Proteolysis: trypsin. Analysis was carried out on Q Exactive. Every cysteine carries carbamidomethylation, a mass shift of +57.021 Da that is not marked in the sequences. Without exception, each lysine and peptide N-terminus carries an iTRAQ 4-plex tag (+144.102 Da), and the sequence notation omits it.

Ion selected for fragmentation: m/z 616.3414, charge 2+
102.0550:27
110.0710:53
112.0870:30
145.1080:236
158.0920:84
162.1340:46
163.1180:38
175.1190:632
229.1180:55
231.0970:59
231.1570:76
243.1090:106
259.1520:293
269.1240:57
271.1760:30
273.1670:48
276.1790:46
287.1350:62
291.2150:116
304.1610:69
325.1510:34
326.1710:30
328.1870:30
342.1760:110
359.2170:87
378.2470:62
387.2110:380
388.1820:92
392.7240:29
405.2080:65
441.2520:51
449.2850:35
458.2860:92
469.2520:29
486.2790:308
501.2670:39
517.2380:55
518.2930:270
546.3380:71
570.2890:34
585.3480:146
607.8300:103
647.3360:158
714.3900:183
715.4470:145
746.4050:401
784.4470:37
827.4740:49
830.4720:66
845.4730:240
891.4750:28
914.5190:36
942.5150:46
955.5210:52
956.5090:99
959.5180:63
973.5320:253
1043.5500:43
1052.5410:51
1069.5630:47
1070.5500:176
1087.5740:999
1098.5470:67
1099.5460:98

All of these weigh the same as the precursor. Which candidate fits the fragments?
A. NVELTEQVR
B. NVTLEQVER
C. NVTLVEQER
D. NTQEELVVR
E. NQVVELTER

(E)
b and y ions matched: 3 for A, 5 for B, 5 for C, 3 for D and 14 for E.

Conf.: almost certain, 99%
Peak annotations:
ion	m/z
y_1	175.12
y_6	746.41
b_2	387.21
b_3	486.28
b_1	259.15
y_4	518.29
y_8	973.53
y_7	845.47
intact tag	145.11
b_5	714.39
y_5	647.34
b_4	585.35
precursor-NH3^2	607.83
y_8-NH3	956.51
y_3-NH3	388.18
a_3	458.29
a_2	359.22
y_1-NH3	158.09
a_1	231.16
y_2	304.16
y_3	405.21
y_2-NH3	287.14
int(TE)	231.10
int(VE)	229.12
y_8-H2O	955.52
b_6	827.47
y_4-NH3	501.27
imm. R-NH3	112.09
int(VVE)	328.19
b_3-NH3	469.25
imm. E	102.06